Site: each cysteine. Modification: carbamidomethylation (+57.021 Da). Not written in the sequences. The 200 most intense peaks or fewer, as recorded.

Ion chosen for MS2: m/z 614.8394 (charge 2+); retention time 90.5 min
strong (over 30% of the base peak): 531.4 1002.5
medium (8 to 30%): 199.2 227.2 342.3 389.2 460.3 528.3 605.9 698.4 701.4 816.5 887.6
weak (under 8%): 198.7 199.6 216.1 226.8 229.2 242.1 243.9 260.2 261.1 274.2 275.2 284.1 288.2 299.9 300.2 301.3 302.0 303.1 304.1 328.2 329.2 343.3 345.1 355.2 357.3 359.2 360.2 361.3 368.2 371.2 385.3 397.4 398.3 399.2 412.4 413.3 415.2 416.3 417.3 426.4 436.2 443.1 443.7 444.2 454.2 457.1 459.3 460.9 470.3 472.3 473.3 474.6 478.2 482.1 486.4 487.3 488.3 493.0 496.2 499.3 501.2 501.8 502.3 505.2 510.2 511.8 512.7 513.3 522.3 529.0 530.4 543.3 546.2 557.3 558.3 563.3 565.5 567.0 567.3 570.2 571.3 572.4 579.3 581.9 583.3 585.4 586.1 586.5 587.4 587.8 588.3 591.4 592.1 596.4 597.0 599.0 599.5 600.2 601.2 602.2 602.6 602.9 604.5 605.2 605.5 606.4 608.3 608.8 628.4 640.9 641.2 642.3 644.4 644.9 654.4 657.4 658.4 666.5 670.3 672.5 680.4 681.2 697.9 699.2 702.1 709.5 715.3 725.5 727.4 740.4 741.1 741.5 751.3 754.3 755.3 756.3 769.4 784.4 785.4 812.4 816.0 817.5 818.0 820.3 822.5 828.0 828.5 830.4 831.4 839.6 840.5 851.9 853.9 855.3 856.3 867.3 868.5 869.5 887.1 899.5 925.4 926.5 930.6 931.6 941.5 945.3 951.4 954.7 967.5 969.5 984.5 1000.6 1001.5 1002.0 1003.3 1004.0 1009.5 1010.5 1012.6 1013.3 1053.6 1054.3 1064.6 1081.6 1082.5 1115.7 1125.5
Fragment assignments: 260.2 (y2 +LK); 389.2 (y3 +E); 460.3 (y4 +A); 531.4 (y5 +A); 644.4 (y6 +I); 701.4 (y7 +G); 816.5 (y8 +D); 887.6 (y9 +A); 1002.5 (y10 +D); 1115.7 (y11 +L); 558.3 (y11++); 227.2 (b2 +LL); 342.3 (b3 +D); 413.3 (b4 +A); 528.3 (b5 +D); 585.4 (b6 +G); 698.4 (b7 +I); 769.4 (b8 +A); 840.5 (b9 +A); 969.5 (b10 +E); 1082.5 (b11 +L); 371.2 (y3-H2O); 984.5 (y10-H2O); 199.2 (a2); 385.3 (a4); 670.3 (a7); 605.9 (parent-H2O++); 699.2 (b7 13C); 817.5 (y8 13C)
Rank 1: LLDADGIAAELK (confidence 0.99)
Modifications: none; Formula: C54H93N13O19; Monoisotopic mass: 1227.6711 Da; Error: -5.5 ppm; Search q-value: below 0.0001; Protein match: peptidylprolyl isomerase (AB1Y20_022100, A0AB34JHT7); Position in protein: 182-193

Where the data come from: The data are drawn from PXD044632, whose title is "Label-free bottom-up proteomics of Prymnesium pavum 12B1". The material is from Prymnesium parvum. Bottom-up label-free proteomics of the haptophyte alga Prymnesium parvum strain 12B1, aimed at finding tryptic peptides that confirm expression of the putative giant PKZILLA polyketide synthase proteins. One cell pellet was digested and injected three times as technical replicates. The digesting enzyme was trypsin. Fragmentation was carried out by CID, with Orbitrap Fusion as the instrument. Fragments were measured at unit resolution, so match them within 0.5 m/z.